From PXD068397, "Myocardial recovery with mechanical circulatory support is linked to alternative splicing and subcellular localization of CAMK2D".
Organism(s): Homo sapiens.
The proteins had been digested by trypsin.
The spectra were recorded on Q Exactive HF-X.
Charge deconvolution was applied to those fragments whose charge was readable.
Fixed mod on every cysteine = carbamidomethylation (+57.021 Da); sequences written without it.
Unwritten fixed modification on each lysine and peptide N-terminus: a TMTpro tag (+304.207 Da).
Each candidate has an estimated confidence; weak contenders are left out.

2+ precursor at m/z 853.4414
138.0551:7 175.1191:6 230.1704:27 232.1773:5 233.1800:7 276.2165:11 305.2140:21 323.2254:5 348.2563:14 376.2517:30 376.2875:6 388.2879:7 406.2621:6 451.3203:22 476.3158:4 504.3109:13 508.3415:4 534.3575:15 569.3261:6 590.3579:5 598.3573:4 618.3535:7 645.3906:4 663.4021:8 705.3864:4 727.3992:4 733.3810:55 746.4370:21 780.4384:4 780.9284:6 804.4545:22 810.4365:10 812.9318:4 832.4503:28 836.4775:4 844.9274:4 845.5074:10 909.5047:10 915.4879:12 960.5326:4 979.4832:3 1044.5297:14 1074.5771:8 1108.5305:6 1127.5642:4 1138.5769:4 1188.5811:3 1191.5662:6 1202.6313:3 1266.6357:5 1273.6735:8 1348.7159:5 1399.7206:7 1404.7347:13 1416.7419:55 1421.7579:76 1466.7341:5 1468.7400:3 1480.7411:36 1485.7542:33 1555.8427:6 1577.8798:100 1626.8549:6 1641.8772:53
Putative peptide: AQNDVM(+15.99)EM(+15.99)K (prob. 99%)
Matched intensity: 36%
Bonds covered: 8 of 8
Observed mass: 1704.868 Da
Annotation: 305.2140 is intact tag, 348.2563 is a1, 376.2517 is b1, 451.3203 is y1, 476.3158 is a2, 504.3109 is b2, 534.3575 is y2-CH4SO, 590.3579 is a3, 598.3573 is y2, 618.3535 is b3, 663.4021 is y3-CH4SO, 705.3864 is a4, 727.3992 is y3, 733.3810 is b4, 804.4545 is a5, 810.4365 is y4-CH4SO, 832.4503 is b5, 844.9274 is p-NH3^2, 909.5047 is y5-CH4SO, 915.4879 is b6-CH4SO, 979.4832 is b6, 1044.5297 is b7-CH4SO, 1108.5305 is b7, 1138.5769 is y7-CH4SO, 1191.5662 is b8-CH4SO, 1266.6357 is y8-CH4SO